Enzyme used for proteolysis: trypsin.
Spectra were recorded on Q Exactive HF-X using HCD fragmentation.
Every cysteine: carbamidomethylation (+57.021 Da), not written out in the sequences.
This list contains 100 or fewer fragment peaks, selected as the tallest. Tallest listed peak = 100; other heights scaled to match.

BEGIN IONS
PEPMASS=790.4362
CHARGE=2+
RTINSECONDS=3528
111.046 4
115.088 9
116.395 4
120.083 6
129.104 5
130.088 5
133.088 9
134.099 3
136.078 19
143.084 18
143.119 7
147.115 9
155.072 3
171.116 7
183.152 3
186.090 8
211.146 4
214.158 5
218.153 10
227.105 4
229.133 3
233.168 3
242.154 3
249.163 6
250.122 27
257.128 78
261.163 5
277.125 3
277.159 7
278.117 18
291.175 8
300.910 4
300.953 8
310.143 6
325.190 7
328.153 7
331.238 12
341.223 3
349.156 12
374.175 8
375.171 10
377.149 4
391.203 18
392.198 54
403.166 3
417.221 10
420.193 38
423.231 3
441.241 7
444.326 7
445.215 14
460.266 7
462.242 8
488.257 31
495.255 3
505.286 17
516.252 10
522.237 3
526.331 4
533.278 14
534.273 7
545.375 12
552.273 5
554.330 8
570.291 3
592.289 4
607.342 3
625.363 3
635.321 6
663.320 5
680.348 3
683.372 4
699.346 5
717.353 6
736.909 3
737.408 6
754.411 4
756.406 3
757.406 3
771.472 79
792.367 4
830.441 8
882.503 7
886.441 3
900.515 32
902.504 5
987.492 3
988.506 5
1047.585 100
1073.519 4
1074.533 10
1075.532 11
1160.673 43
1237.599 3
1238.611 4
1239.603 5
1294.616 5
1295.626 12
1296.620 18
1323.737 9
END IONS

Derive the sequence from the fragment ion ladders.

The uncharged mass of the precursor at m/z 790.4362 (2+) is 1578.858 Da.

From the C-terminus, the y series, with water plus one proton (19.018) as its origin:
y1 147.115: +128.097 = K
y2 218.153: +71.038 = A
y3 331.238: +113.085 = L/I
y4 444.326: +113.088 = L/I
y5 545.375: +101.049 = T
y7 771.472: +226.097 = a mass that would fit E + P
y8 900.515: +129.043 = E
y9 1047.585: +147.070 = F
y10 1160.673: +113.088 = L/I
y11 1323.737: +163.064 = Y
Beyond the last y ion, up to the whole peptide (MH+): 256.13 = possibly Q + Q

We read the b series from the N-terminus, starting from a proton (1.007):
b2 143.084: +142.077 = possibly A + A
b3 257.128: +114.044 = N
b4 420.193: +163.065 = Y
b5 533.278: +113.085 = L/I
b6 680.348: +147.070 = F

Result: {142.077}NYLFE{226.097}TLLAK, incomplete where a mass is shown. Any L could be I.

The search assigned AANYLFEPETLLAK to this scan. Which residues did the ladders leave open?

142.077 Da is AA, whose residues add up to 142.074.
226.097 Da is PE, whose residues add up to 226.095.
The whole peptide comes to 1578.829 Da, against 1578.858 measured.

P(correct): 0.99
Matched peaks:
| m/z | ion |
|---|---|
| 115.088 | a2 |
| 120.083 | immonium F |
| 129.104 | y1-H2O |
| 130.088 | y1-NH3 |
| 136.078 | immonium Y |
| 143.084 | b2 |
| 147.115 | y1 |
| 186.090 | internal AN |
| 218.153 | y2 |
| 227.105 | internal EP |
| 229.133 | a3 |
| 233.168 | internal LF-CO |
| 249.163 | internal YL-CO |
| 250.122 | internal NY-CO |
| 257.128 | b3 |
| 261.163 | internal LF |
| 277.159 | internal YL |
| 278.117 | internal NY |
| 310.143 | internal PET-H2O |
| 328.153 | internal PET |
| 331.238 | y3 |
| 349.156 | internal ANY |
| 374.175 | internal FEP |
| 391.203 | internal NYL |
| 392.198 | a4 |
| 403.166 | b4-NH3 |
| 420.193 | b4 |
| 441.241 | internal PETL |
| 444.326 | y4 |
| 462.242 | internal ANYL |
| 505.286 | a5 |
| 516.252 | b5-NH3 |
| 533.278 | b5 |
| 545.375 | y5 |
| 554.330 | internal PETLL |
| 625.363 | internal PETLLA |
| 663.320 | b6-NH3 |
| 680.348 | b6 |
| 771.472 | y7 |
| 792.367 | b7-NH3 |
| 882.503 | y8-H2O |
| 900.515 | y8 |
| 1047.585 | y9 |
| 1160.673 | y10 |
| 1323.737 | y11 |